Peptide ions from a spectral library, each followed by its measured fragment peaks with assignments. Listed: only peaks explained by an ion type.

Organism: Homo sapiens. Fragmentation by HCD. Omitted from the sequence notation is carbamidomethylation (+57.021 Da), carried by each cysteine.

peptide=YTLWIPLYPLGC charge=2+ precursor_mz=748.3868
133.043 = 43 [C(cam) immonium]
136.075 = 293 [Y immonium]
143.117 = 39 [int. LG-CO]
159.091 = 257 [W immonium]
171.112 = 50 [int. LG]
179.048 = 297 [y1]
183.149 = 297 [int. IP-CO]
211.143 = 329 [int. IP]
215.138 = 70 [int. TL]
236.070 = 471 [y2]
247.106 = 61 [b2-H2O]
265.116 = 47 [b2]
268.165 = 174 [int. PLG]
300.170 = 71 [int. LW]
349.151 = 45 [y3]
360.192 = 333 [b3-H2O]
374.206 = 150 [int. PLY]
378.199 = 80 [b3]
446.206 = 999 [y4]
471.256 = 58 [int. PLYP]
536.286 = 84 [a4]
564.283 = 208 [b4]
609.269 = 159 [y5]
659.357 = 48 [b5-H2O]
819.402 = 218 [y7]
Estimated confidence: firm